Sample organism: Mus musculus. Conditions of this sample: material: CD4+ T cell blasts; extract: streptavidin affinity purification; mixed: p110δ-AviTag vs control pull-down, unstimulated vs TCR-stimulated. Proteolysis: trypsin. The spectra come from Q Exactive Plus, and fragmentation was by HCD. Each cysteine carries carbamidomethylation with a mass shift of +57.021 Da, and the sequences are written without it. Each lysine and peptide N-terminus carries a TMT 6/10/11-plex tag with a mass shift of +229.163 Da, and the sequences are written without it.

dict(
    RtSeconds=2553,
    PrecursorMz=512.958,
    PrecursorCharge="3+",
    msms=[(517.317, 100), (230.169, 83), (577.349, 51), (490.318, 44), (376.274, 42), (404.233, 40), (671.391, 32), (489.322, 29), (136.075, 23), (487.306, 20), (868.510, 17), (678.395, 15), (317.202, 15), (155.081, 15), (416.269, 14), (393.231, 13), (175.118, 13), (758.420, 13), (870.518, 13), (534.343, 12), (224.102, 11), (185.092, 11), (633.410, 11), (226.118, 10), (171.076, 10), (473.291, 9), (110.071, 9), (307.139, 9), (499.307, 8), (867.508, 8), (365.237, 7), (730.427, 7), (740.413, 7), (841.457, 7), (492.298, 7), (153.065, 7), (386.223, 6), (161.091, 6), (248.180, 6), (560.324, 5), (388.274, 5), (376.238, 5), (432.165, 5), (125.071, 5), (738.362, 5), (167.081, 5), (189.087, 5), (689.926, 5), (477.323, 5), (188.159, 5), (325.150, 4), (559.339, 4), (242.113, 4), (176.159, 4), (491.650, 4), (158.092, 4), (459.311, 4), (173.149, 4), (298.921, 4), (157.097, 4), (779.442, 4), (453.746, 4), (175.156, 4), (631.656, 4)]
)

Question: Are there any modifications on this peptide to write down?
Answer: Modifications to report: none.

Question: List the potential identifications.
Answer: SSLPGSTTSNK [confident]

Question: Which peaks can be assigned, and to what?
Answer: 155.081 -> internal PG | 161.091 -> internal ST-CO | 171.076 -> internal ST-H2O | 189.087 -> internal ST | 224.102 -> internal PGS-H2O | 230.169 -> whole tag | 242.113 -> internal PGS | 317.202 -> b1 | 376.238 -> a2 | 376.274 -> y1 | 386.223 -> b2-H2O | 404.233 -> b2 | 473.291 -> y2-NH3 | 489.322 -> a3 | 490.318 -> y2 | 499.307 -> b3-H2O | 517.317 -> b3 | 559.339 -> y3-H2O | 560.324 -> y3-NH3 | 577.349 -> y3 | 671.391 -> b5 | 678.395 -> y4 | 730.427 -> a6 | 740.413 -> b6-H2O | 758.420 -> b6 | 779.442 -> y5 | 841.457 -> b7-H2O